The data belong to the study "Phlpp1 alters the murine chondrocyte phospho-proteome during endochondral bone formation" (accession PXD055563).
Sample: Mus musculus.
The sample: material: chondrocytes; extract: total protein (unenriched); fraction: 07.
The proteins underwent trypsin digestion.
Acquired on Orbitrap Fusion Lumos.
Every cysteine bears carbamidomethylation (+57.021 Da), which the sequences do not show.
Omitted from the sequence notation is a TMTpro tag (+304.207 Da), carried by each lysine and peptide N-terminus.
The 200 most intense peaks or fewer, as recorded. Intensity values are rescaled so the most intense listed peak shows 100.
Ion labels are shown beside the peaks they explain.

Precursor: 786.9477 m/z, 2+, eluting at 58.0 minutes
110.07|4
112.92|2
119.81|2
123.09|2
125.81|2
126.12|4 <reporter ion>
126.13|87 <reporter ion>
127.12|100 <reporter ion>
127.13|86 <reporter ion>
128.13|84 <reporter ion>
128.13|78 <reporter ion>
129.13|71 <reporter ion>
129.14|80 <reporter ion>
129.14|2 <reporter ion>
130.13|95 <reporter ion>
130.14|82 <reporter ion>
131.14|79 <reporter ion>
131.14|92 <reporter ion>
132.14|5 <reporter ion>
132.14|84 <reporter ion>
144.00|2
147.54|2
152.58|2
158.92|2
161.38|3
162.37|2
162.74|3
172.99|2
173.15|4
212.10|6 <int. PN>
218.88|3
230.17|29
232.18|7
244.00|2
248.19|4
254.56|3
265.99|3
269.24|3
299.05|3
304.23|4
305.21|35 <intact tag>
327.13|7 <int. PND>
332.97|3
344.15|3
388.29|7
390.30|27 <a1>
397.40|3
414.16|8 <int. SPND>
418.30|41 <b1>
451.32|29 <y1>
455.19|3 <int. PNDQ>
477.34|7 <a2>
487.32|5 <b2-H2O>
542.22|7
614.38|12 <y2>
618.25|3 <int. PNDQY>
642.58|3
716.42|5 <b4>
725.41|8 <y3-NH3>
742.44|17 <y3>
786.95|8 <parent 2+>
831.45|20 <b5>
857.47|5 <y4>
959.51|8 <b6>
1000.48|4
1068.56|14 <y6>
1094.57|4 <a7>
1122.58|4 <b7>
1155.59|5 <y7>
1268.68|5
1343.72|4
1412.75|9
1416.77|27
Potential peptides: {"LSPNDQYK": "99%"}
Modifications: only the fixed ones; Molecular formula: C58[13C]14H115N13[15N]4O21; Mass error: +0.3 ppm; Share of listed intensity explained: 88%; Backbone bonds with an ion: 6 of 7; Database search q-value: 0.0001; Protein: NADH dehydrogenase [ubiquinone] 1 alpha subcomplex subunit 4-like 2 (Ndufa4l2, Q4FZG9); Location: 62-69; Organism: Mus musculus; Stretches of unproven order: P3-N4